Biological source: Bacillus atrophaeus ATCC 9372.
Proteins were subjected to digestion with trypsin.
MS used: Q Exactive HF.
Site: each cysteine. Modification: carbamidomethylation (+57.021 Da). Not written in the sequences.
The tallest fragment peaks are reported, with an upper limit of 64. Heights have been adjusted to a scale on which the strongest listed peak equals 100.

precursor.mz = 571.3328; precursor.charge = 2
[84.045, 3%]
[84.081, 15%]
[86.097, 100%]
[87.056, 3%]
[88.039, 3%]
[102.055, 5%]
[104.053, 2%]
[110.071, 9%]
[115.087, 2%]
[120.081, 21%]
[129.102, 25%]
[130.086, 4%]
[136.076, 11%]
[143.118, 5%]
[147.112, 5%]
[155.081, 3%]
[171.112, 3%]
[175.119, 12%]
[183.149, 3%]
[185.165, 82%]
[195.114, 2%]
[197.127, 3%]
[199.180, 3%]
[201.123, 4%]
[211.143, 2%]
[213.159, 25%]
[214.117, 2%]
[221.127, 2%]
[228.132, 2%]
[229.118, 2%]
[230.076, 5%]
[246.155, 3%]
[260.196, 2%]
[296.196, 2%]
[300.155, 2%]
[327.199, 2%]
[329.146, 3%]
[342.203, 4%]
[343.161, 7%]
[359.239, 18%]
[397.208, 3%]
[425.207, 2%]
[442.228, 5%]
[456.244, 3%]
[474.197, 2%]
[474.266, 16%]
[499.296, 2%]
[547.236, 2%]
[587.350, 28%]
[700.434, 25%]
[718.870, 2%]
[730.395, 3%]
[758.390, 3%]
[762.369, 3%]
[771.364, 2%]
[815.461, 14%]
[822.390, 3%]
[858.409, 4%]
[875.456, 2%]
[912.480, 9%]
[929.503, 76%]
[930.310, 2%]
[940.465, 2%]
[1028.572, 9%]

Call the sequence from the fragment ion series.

The uncharged mass of the precursor at m/z 571.3328 (2+) is 1140.651 Da.

y series, C-terminal end first, starting from the mass of water plus a proton (19.018):
y1 175.119: +156.101 = R
y2 246.155: +71.036 = A
y3 359.239: +113.084 = L/I
y4 474.266: +115.027 = D
y5 587.350: +113.084 = L/I
y6 700.434: +113.084 = L/I
y7 815.461: +115.027 = D
y8 929.503: +114.042 = N
y9 1028.572: +99.069 = V
Mass difference, last y ion to MH+: 113.09 = L/I

b fragments, read from the N-terminus, starting with one proton (1.007):
b2 213.159: +212.152 = possibly L/I + V
b3 327.199: +114.040 = N
b4 442.228: +115.029 = D

The peptide LVNDLLDLAR is the match, with a theoretical mass of 1140.650 Da. The mass differences alone cannot distinguish L from I.

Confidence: 0.99
Fragment ions: 86.097 = immonium L/I, 87.056 = immonium N, 88.039 = immonium D, 175.119 = y1, 185.165 = a2, 201.123 = int(DL-CO), 213.159 = b2, 214.117 = int(VN), 229.118 = int(DL), 230.076 = int(ND), 246.155 = y2, 300.155 = int(DLA), 327.199 = b3, 329.146 = int(VND), 342.203 = y6-NH3++, 343.161 = int(NDL), 359.239 = y3, 425.207 = b4-NH3, 442.228 = b4, 456.244 = int(NDLL), 474.266 = y4, 587.350 = y5, 700.434 = y6, 815.461 = y7, 912.480 = y8-NH3, 929.503 = y8, 1028.572 = y9